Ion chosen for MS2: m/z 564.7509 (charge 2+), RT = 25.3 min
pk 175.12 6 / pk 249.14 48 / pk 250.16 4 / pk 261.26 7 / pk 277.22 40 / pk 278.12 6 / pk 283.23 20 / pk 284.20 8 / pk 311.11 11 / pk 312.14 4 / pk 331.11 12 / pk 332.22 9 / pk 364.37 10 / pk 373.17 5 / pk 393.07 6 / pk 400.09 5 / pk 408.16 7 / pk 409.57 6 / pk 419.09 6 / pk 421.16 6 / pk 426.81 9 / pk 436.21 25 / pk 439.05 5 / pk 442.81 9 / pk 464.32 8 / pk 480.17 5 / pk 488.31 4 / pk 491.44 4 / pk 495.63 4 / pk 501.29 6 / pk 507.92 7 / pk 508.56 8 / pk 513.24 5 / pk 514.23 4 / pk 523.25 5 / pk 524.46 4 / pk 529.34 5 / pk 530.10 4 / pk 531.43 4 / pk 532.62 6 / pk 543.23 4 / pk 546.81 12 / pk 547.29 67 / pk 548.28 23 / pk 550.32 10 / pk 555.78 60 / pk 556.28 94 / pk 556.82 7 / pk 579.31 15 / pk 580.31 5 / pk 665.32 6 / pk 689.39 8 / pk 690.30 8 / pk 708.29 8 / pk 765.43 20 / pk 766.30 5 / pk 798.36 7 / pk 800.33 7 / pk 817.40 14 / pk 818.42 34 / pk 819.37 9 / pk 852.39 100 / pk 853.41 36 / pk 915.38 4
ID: LYSGEDAM[Oxidation]AR - 0.99
PTMs: oxidation on M8
Calculated mass: 1127.4917 Da
Share of listed intensity explained: 43%
Neutral mass: 1127.487 Da
Order not shown by the fragments: L1-Y2, A7-A9
Assignments: 175.12 (y1); 249.14 (a2); 277.22 (b2); 364.37 (b3); 426.81 (y8^2+); 464.32 (y4); 550.32 (b5); 555.78 (p-H2O^2+); 579.31 (y5); 580.31 (y5 13C); 665.32 (b6); 690.30 (y6-H2O); 708.29 (y6); 765.43 (y7); 766.30 (y7 13C); 852.39 (y8); 853.41 (y8 13C)

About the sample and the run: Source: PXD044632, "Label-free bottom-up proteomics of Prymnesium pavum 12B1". Taxon: Prymnesium parvum. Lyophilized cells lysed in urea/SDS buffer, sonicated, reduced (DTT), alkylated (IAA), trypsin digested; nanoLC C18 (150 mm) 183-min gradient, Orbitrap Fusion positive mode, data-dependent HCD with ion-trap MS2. Recorded for this sample: strain: 12B1; material: lyophilized cell pellet; extract: tryptic peptides (urea/SDS lysate). The protease used was trypsin. Fragmentation by CID; spectra measured on Orbitrap Fusion. Low-resolution MS/MS; allow 0.5 m/z on fragment masses.